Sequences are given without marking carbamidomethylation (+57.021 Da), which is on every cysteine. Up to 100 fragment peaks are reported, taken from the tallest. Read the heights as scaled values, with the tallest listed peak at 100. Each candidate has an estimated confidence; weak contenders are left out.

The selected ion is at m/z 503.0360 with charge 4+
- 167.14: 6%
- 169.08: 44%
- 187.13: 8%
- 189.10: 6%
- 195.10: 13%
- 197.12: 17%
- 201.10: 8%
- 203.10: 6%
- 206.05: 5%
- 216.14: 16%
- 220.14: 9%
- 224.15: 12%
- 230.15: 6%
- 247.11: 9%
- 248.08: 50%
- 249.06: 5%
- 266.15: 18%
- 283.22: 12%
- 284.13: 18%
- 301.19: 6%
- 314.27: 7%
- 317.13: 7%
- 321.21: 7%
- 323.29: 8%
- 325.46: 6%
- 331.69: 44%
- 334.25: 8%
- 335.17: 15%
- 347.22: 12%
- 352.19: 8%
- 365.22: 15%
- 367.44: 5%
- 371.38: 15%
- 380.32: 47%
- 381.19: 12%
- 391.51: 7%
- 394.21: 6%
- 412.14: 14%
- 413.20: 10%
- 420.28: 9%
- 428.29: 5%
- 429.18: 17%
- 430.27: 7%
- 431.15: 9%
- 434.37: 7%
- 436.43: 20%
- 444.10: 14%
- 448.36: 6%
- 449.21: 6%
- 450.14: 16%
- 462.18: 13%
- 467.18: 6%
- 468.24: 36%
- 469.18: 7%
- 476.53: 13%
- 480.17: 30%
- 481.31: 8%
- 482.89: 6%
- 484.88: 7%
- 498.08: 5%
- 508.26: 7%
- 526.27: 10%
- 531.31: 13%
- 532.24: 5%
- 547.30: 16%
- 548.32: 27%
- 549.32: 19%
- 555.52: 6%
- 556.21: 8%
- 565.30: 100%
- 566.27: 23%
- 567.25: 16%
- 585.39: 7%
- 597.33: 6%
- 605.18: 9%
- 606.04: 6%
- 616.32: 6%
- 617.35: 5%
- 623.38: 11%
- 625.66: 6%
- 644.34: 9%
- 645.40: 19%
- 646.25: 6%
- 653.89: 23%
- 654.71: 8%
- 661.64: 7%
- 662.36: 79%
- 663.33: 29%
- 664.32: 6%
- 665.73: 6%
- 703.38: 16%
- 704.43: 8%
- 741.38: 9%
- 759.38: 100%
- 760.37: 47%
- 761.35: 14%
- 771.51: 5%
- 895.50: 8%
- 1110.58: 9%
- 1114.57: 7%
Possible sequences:
1) K(+8.01)EVDSK(+8.01)PVSQK(+8.01)PPPPSEK(+8.01) | 0.99
PTMs: a heavy SILAC label on K1, a heavy SILAC label on K6, a heavy SILAC label on K11 and a heavy SILAC label on K18
Intensity explained: 55%
Backbone bonds with an ion: 12 of 17
Protein match: BAG family molecular chaperone regulator 3 (BAG3, O95817)
Position in protein: 344-361
Matched peaks: b2-H2O = 248.08; b2 = 266.15; y5^2+ = 283.22; y2 = 284.13; y6^2+ = 331.69; b3-H2O = 347.22; b6^2+ = 352.19; b3 = 365.22; y7^2+ = 380.32; y12^3+ = 436.43; b4-H2O = 462.18; y4 = 468.24; y4 iso1 = 469.18; b4 = 480.17; b4 iso1 = 481.31; y5 = 565.30; y5 iso1 = 566.27; y11^2+ = 605.18; y6-H2O = 644.34; y12^2+ = 653.89; y6 = 662.36; y6 iso1 = 663.33; b6 = 703.38; b6 iso1 = 704.43; y7-H2O = 741.38; y7 = 759.38; y7 iso1 = 760.37; b14^2+ = 771.51; y8 = 895.50; y10 = 1110.58; b10 = 1114.57

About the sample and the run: The sample under study is from Homo sapiens. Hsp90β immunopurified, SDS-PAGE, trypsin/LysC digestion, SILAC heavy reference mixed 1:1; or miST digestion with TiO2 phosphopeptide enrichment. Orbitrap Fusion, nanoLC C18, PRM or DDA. Data acquired on Orbitrap Fusion. MS2 resolution: low (0.5 m/z tolerance).